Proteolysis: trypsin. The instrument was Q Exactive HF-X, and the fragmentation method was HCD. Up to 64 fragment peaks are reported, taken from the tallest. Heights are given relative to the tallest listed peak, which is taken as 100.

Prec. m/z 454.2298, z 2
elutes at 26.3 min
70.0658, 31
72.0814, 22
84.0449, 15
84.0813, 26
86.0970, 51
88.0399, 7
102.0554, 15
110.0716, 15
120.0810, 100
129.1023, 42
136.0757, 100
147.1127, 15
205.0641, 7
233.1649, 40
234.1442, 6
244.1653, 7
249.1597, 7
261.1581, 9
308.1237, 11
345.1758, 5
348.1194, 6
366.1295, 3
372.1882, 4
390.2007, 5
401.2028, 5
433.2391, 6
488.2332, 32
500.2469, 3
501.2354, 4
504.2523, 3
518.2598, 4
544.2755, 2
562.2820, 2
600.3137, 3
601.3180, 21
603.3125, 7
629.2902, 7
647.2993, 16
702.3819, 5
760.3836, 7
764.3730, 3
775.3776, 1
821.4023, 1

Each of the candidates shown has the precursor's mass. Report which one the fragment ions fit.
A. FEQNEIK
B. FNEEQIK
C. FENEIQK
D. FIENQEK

Candidate D, FIENQEK. How many b and y ions match? 2 for A, 2 for B, 2 for C and 7 for D.

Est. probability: 99%
Marked peaks:
147.1127 → y1
518.2598 → y4
647.2993 → y5
760.3836 → y6
261.1581 → b2
390.2007 → b3
504.2523 → b4
129.1023 → y1-18
500.2469 → y4-18
501.2354 → y4-17
629.2902 → y5-18
372.1882 → b3-18
233.1649 → a2
84.0449 → E-18 immonium
84.0813 → K-17 immonium
86.0970 → L/I immonium
102.0554 → E immonium
120.0810 → F immonium